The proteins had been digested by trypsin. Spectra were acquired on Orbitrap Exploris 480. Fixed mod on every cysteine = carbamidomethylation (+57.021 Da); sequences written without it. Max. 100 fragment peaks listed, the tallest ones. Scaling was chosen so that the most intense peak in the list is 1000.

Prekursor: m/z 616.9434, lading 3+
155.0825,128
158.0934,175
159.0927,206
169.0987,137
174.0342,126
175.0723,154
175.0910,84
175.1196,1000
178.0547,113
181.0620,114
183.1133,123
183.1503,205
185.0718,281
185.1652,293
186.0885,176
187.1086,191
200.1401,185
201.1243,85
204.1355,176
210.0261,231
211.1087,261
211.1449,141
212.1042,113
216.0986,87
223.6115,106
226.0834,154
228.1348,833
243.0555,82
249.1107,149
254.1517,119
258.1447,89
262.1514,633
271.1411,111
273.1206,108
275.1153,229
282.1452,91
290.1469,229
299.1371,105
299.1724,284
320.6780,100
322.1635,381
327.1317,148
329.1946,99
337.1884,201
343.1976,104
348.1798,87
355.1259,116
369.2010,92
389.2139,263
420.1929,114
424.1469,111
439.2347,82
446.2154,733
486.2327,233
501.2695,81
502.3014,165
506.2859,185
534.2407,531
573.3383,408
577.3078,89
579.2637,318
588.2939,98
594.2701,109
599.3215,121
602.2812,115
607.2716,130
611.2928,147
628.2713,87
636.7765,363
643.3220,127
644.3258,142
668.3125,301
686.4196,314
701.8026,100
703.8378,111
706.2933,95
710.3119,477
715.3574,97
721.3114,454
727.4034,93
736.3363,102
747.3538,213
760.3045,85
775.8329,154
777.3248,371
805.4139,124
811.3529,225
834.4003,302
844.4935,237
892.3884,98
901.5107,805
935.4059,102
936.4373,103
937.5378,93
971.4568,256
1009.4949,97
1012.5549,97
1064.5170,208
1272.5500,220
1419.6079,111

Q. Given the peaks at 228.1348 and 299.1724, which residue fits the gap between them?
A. It works out to 71.0376, which fits alanine (A) (residue mass 71.0371).

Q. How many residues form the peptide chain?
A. 16 amino acid residues.

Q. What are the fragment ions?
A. y1 175.1196; y2 290.1469; y5 607.2716; y6 721.3114; y7 834.4003; y8 971.4568; y8++ 486.2327; y10++ 579.2637; y11 1272.5500; y11++ 636.7765; y12 1419.6079; y12++ 710.3119; y13++ 775.8329; y14++ 811.3529; b2 228.1348; b3 299.1724; y1-NH3 158.0934; y2-NH3 273.1206; y11-NH3++ 628.2713; y12-NH3++ 701.8026; b2-NH3 211.1087; b3-NH3 282.1452; a2 200.1401

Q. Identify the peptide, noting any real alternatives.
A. INAMFN[+0.9840]GEHINSTEDR [near certain, 99%]

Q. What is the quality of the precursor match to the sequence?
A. A theoretical m/z of 616.9442 puts the error at -1.3 ppm.

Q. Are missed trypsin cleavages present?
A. No site was missed.

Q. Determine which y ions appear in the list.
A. y1, y2, y5, y6, y7, y8, y10, y11, y12, y13 and y14.